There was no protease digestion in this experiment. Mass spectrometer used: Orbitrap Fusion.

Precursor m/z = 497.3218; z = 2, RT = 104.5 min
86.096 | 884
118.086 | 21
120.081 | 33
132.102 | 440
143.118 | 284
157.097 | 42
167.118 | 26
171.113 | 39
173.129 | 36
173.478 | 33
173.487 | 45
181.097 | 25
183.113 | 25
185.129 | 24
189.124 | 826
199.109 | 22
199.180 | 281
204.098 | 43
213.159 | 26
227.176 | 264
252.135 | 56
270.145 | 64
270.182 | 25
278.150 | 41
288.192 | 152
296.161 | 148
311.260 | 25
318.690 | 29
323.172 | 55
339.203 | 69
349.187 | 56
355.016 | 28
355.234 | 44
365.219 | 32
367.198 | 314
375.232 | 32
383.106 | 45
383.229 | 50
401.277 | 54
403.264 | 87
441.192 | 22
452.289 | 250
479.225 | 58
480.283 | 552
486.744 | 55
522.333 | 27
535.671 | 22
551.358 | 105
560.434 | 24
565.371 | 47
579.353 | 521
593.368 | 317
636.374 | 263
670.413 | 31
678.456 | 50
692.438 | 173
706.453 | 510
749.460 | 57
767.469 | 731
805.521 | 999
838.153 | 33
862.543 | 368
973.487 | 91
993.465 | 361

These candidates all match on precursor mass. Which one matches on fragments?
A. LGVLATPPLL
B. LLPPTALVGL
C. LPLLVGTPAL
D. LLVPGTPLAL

Selected: B, LLPPTALVGL. Counting the matched b and y ions gives 5 for A, 12 for B, 3 for C and 4 for D.

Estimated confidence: 0.99
What each peak is:
b8	805.521
immonium L/I	86.096
y2	189.124
y8	767.469
int. PPTAL	480.283
int. PPTALV	579.353
b7	706.453
y1	132.102
b9	862.543
b6	593.368
int. PPTA	367.198
a2	199.180
b2	227.176
y3	288.192
int. PPT	296.161
int. PTA	270.145
y8-18	749.460
int. PTA-18	252.135
y4	401.277
int. PTAL	383.229
a7	678.456
a6	565.371
int. VG	157.097
int. PPT-18	278.150
y2-18	171.113
y7	670.413
b5	522.333
int. LV	213.159
y3-18	270.182
int. PT-18	181.097
int. AL	185.129
int. PT	199.109